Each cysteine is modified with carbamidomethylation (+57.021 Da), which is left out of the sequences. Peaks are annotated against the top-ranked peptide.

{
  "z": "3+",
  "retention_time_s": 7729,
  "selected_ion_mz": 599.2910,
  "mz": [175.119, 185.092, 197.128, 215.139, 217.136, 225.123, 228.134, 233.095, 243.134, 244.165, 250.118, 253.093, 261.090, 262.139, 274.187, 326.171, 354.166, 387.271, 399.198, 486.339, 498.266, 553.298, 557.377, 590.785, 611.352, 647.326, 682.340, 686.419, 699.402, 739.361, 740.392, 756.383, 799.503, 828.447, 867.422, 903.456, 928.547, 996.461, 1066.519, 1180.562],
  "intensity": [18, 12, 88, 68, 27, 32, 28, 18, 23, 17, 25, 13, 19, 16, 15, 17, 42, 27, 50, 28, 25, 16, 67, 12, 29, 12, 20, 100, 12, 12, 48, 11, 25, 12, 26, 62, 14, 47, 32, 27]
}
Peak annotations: a2+ (215.14), b2-H2O+ (225.12), internal LN (228.13), internal EM-CO (233.10), b2+ (243.13), internal HD (253.09), internal EM (261.09), y2+ (262.14), b3-H2O+ (354.17), y3+ (399.20), y4+ (498.27), y9++ (590.79), y5+ (611.35), y10++ (647.33), y6+ (740.39), y7+ (903.46), y8+ (1066.52), y9+ (1180.56)
Best candidate: ELEMLNYYELVHDK
Est. probability: 99%
Competing matches: none
Formula: C81H122N18O26S | Monoisotopic mass: 1794.8498 Da | Intensity explained: 47% | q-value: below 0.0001 | Source protein: Uncharacterized protein aq_1545 (aq_1545, O67499) | Protein's organism: Aquifex aeolicus | Residues the ladder does not order: E1-L2, E3-M4, D13-K14

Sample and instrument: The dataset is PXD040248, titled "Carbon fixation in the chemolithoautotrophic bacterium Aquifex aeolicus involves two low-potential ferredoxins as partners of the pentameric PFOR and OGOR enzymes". Sample: Aquifex aeolicus. The sample: strain: VF5; material: cells; medium: SME mineral medium with thiosulfate under H2/CO2; time: late exponential phase; extract: total protein extract (5% SDS), S-Trap digestion. Digested with trypsin. The fragmentation method was HCD, and the measurements were made on Q Exactive.